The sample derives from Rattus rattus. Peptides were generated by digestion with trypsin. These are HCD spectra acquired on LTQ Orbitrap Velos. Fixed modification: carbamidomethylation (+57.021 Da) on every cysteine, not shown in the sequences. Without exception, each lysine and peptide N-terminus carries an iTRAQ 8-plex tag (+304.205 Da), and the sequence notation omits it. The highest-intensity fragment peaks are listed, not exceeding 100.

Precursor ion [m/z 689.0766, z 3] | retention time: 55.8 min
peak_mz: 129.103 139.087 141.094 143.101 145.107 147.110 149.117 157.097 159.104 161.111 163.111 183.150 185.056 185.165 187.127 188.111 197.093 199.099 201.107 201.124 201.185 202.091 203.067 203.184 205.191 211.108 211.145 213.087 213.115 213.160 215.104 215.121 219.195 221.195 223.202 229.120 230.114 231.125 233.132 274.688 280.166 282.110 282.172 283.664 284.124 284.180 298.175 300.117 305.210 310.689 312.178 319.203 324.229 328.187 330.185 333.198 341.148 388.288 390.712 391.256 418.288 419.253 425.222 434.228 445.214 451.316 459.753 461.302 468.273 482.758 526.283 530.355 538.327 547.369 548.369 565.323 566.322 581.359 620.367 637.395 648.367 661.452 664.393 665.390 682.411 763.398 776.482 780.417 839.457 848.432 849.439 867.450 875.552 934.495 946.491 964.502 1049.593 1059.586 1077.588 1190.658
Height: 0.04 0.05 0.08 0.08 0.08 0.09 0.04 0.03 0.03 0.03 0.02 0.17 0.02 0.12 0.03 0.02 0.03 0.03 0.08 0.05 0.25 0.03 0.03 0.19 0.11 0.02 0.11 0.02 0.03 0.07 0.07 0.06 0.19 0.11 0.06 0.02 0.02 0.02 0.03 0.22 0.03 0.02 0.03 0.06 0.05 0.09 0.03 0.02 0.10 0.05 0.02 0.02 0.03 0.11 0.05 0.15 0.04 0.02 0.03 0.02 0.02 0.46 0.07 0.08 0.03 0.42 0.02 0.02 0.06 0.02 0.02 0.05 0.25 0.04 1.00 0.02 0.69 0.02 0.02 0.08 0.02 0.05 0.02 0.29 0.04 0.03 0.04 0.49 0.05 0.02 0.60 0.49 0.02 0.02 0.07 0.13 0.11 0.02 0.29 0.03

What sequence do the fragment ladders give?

A precursor at m/z 689.0766 with charge 3+ means a neutral mass of 2064.208 Da.

From the C-terminus, the y series, with water plus one proton (19.018) as its origin:
y1 451.316: +432.298 = K(+304.21)
y2 548.369: +97.053 = P
y3 661.452: +113.083 = L/I
y4 776.482: +115.030 = D
y5 875.552: +99.070 = V
Whole peptide (MH+) minus the last y ion: 1189.66 = a gap that this step does not resolve

b ions: N-terminus first, starting mass one proton (1.007):
b1 419.253: +418.246 = N with the terminal +304.21
b2 566.322: +147.069 = F
b3 665.390: +99.068 = V
b4 780.417: +115.027 = D
b5 867.450: +87.033 = S
b6 964.502: +97.052 = P
b7 1077.588: +113.086 = L/I
b8 1190.658: +113.070 = L/I

Answer: the peptide is NFVDSPIIVDIPK, with calculated mass 2064.208 Da. The masses do not tell L from I, so that choice is not read from the ladders.

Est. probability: 0.99
Peak assignments: y2 548.37, b2 566.32, b5-18 849.44, b5 867.45, b4 780.42, b1 419.25, y1 451.32, b3 665.39, b7 1077.59, a2 538.33, y2^2 274.69, int PI-28 183.15, b6 964.50, int IV-28 185.17, int PI 211.15, a7 1049.59, int IVD 328.19, whole tag 305.21, a3 637.40, int VD 215.10, b6-18 946.49, int IV 213.16, a5 839.46, y3 661.45, y2-18 530.36, int DI-28 201.12, y4 776.48, int SPI-18 280.17, b8 1190.66, int SPI 298.18, int DS 203.07, int PII 324.23, int DS-18 185.06, a1 391.26, int DSP-18 282.11, b3-17 648.37, int DSP 300.12, y5 875.55, int DI 229.12